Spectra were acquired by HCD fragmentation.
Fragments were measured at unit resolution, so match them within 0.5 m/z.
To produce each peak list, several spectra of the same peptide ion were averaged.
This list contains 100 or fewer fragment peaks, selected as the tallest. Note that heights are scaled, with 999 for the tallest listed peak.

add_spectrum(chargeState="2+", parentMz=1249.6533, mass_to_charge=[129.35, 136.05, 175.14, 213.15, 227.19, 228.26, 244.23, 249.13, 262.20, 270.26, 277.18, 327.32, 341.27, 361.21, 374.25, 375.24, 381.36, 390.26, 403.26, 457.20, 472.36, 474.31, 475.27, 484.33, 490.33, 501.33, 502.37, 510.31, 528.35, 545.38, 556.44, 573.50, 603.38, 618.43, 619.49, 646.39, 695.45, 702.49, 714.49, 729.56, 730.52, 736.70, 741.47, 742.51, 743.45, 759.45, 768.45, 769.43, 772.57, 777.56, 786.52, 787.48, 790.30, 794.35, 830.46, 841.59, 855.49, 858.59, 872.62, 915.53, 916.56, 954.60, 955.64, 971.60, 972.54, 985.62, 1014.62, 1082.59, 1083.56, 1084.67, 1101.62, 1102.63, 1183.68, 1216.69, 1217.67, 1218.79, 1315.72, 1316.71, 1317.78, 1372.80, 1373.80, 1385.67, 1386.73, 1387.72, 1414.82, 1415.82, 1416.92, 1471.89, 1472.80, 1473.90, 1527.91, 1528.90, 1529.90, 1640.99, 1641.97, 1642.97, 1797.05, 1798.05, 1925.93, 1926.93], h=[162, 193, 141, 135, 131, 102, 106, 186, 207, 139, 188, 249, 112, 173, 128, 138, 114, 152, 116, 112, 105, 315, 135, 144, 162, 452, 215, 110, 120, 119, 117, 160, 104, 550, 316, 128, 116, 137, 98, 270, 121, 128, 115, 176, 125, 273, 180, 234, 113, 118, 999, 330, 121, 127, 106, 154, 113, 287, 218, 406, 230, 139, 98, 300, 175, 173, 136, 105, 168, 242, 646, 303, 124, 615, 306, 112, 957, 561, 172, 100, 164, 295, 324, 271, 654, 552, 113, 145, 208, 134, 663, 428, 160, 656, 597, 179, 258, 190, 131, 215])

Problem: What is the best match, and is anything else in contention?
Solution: VLNM[Oxidation]VEGVLLVVDSVEGPMPQTR (confidence 0.99)

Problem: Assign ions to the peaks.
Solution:
ion	m/z
y1	175.14
b2	213.15
b3	327.32
b4-NH3	457.20
b4	474.31
b4 M+1	475.27
y4-NH3	484.33
y4	501.33
a5	545.38
b5-NH3	556.44
b5	573.50
b6	702.49
y6	729.56
y6 M+1	730.52
b7-H2O	741.47
b7-NH3	742.51
b7	759.45
y7-H2O	768.45
y7-NH3	769.43
y7	786.52
y7 M+1	787.48
a8	830.46
b8-NH3	841.59
b8	858.59
y8	915.53
y8 M+1	916.56
b9-NH3	954.60
b9-NH3 M+1	955.64
b9	971.60
b9 M+1	972.54
y9	1014.62
y10-H2O	1083.56
b10	1084.67
y10	1101.62
y10 M+1	1102.63
b11	1183.68
y11	1216.69
y11 M+1	1217.67
y12	1315.72
y12 M+1	1316.71
y13	1414.82
y13 M+1	1415.82
y14	1527.91
y14 M+1	1528.90
y15	1640.99
y15 M+1	1641.97
y17	1797.05
y17 M+1	1798.05